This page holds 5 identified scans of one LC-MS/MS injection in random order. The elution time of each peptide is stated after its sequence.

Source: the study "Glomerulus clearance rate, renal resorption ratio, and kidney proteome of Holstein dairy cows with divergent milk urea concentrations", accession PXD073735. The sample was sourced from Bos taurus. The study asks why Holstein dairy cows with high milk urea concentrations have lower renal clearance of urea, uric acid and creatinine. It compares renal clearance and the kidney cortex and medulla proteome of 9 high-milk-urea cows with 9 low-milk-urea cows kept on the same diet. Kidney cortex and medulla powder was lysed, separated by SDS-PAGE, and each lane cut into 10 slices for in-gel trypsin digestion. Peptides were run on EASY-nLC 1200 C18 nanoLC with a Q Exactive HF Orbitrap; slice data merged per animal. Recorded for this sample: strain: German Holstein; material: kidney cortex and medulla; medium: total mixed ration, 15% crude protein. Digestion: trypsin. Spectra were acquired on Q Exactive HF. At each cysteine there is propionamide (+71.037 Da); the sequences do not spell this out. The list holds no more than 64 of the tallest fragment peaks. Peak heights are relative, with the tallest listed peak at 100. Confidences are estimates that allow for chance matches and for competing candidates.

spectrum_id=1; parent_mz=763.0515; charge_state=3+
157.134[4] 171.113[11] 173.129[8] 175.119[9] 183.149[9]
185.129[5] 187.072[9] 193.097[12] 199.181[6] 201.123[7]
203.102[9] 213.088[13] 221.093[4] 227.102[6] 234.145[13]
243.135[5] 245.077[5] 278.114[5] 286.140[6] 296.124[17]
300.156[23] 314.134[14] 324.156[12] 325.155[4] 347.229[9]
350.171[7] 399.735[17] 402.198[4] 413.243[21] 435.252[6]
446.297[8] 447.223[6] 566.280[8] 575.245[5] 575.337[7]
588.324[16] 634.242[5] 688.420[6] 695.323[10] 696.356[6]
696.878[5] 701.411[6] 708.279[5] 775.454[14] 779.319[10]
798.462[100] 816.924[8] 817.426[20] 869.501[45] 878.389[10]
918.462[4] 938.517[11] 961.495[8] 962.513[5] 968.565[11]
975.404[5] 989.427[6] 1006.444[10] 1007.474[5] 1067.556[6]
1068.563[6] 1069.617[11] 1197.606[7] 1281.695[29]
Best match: AVDESYNVQPDTVAPIWNLR (firm, 99%)
Peak assignments: b2 at 171.11, int(TV-CO) at 173.13, y1 at 175.12, int(TV) at 201.12, int(PD) at 213.09, int(DE) at 245.08, b3 at 286.14, int(PDT-H2O) at 296.12, int(PDT) at 314.13, y6 2+ at 399.74, y7 2+ at 435.25, y4 at 588.32, y5 at 701.41, b7 at 779.32, y6 at 798.46, y7 at 869.50, b8 at 878.39, y8 at 968.57, b9-NH3 at 989.43, b9 at 1006.44, y9 at 1069.62, y11 at 1281.70
Another precursor seems to contribute: GYGESSAPPEIEEYSLEVLSK (3+), giving b2 at 221.09, y2 at 234.15, b3 at 278.11, y3 at 347.23, y4 at 446.30, y5 at 575.34, y6 at 688.42, y7 at 775.45, y8 at 938.52, b10 at 975.40, y9 at 1067.56
RT: 75.0 min

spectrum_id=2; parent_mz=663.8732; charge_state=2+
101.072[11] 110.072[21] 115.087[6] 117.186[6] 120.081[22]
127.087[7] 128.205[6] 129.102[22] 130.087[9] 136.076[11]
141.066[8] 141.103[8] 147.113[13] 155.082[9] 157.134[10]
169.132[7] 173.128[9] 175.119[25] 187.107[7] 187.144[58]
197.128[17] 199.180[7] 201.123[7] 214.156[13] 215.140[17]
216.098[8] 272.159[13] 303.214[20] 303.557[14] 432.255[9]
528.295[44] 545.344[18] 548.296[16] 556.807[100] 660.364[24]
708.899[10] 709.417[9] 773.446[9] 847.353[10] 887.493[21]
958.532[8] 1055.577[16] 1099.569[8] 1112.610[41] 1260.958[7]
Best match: TLGPANLDLEKR (firm, 99%)
Peak assignments: int(GP-CO) at 127.09, int(GP) at 155.08, y1 at 175.12, a2 at 187.14, b2-H2O at 197.13, b2 at 215.14, b3 at 272.16, y2 at 303.21, y3 at 432.26, y9 2+ at 528.30, y4 at 545.34, y10-NH3 2+ at 548.30, y10 2+ at 556.81, y5 at 660.36, y6 at 773.45, y7 at 887.49, y8 at 958.53, y9 at 1055.58, y10 at 1112.61
RT: 42.6 min

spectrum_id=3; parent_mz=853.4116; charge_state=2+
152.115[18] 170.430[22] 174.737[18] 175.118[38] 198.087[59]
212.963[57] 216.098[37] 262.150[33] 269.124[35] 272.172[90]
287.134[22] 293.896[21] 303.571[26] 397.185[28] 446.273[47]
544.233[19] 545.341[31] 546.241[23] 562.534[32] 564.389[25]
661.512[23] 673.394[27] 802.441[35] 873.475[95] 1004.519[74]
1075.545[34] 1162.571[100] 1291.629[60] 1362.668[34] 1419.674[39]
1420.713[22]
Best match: GSAAGAESAMAEQVALSR (firm, 99%)
Peak assignments: y1 at 175.12, b3-H2O at 198.09, b3 at 216.10, y2 at 262.15, b4-H2O at 269.12, b4 at 287.13, b6-H2O at 397.19, y4 at 446.27, b7 at 544.23, y5 at 545.34, y6 at 673.39, y7 at 802.44, y8 at 873.48, y9 at 1004.52, y10 at 1075.55, y11 at 1162.57, y12 at 1291.63, y13 at 1362.67, y14 at 1419.67
RT: 45.8 min

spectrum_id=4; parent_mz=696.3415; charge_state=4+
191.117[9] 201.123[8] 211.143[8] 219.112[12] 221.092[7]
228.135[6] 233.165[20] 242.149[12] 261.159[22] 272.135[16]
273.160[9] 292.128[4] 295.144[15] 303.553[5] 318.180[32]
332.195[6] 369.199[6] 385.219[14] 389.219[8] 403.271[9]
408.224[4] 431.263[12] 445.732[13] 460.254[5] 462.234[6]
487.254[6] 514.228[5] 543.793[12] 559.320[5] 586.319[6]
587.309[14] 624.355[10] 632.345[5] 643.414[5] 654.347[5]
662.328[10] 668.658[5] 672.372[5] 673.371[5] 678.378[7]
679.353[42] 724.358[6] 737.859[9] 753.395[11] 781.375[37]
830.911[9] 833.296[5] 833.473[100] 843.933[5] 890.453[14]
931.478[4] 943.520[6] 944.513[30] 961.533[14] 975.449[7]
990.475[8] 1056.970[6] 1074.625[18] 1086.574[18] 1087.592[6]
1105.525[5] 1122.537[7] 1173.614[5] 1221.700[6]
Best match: LFSNPLMGDFVSDWSPVHEAAIHGR (firm, 99%)
Peak assignments: a2 at 233.17, b2 at 261.16, y3 at 369.20, y8 2+ at 445.73, b4 at 462.23, int(PLMGD) at 514.23, y10 2+ at 543.79, y11 2+ at 587.31, y6 at 624.36, b6 at 672.37, y13 2+ at 737.86, y7 at 753.40, y14 2+ at 781.38, y15 2+ at 830.91, y8 at 890.45, b9 at 975.45, y18 2+ at 990.48, y10 at 1086.57, b10 at 1122.54, y11 at 1173.61
RT: 79.2 min

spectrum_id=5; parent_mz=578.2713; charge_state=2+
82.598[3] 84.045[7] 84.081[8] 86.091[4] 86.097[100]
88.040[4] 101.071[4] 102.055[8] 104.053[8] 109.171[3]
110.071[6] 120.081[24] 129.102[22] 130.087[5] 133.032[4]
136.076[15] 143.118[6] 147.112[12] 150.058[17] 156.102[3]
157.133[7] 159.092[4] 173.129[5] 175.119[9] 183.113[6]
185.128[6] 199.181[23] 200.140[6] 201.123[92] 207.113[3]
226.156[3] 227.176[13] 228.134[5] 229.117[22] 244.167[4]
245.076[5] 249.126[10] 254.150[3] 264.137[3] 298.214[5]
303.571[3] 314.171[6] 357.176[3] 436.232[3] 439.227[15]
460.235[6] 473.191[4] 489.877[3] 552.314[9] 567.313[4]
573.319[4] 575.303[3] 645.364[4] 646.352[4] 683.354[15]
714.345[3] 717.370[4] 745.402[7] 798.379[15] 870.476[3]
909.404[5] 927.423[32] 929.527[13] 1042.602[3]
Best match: DIEDMITYR (firm, 99%)
Peak assignments: immonium E-H2O at 84.05, immonium L/I at 86.10, a1 at 88.04, immonium E at 102.06, immonium M at 104.05, immonium Y at 136.08, y1 at 175.12, a2 at 201.12, b2 at 229.12, int(ED) at 245.08, y3 at 439.23, b4 at 473.19, y4 at 552.31, y5 at 683.35, y6 at 798.38, y7-H2O at 909.40, y7 at 927.42
RT: 64.3 min